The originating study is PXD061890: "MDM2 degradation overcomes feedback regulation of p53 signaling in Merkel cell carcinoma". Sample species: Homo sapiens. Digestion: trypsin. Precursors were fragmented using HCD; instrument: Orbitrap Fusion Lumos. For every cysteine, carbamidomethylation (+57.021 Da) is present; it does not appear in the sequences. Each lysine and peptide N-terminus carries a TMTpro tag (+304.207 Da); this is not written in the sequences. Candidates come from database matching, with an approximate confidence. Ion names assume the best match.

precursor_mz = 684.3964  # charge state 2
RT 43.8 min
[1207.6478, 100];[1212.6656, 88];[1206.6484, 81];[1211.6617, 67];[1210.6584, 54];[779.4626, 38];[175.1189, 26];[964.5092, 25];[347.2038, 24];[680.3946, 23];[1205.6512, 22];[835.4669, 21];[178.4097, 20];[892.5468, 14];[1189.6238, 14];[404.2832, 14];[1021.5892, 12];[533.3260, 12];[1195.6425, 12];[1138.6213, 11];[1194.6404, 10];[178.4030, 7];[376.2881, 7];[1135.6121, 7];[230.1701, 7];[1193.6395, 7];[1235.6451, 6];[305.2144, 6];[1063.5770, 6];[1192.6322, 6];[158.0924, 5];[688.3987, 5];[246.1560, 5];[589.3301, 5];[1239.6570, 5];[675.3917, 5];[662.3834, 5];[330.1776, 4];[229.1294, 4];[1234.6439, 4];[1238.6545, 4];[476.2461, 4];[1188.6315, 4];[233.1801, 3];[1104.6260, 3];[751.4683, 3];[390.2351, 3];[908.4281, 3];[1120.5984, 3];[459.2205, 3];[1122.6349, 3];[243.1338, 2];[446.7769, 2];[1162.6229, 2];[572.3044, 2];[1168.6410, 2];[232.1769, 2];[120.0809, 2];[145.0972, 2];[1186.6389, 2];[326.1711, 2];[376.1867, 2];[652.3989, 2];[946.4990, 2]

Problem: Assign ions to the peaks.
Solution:
  175.12 y1+
  246.16 y2+
  347.20 y3+
  476.25 y4+
  589.33 y5+
  688.40 y6+
  835.47 y7+
  964.51 y8+
  404.28 b1+
  533.33 b2+
  680.39 b3+
  779.46 b4+
  892.55 b5+
  1021.59 b6+
  1122.63 b7+
  158.09 y1-NH3+
  229.13 y2-NH3+
  330.18 y3-NH3+
  459.22 y4-NH3+
  572.30 y5-NH3+
  946.50 y8-H2O+
  662.38 b3-H2O+
  1104.63 b7-H2O+
  376.29 a1+
  652.40 a3+
  751.47 a4+
  675.39 precursor-H2O++
  376.19 int(EFV)
  120.08 imm(F)
  305.21 whole tag

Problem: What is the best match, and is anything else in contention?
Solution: VEFVIETAR
Certainty: confident, 99%

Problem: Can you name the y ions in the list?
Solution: y1, y2, y3, y4, y5, y6, y7 and y8.

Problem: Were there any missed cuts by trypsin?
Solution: None present.

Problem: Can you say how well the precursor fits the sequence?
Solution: m/z (calc) = 684.3963; error = +0.1 ppm.

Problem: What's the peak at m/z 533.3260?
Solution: The signal at m/z 533.3260 is annotated b2+: the first 2 residues (VE), charge 1+.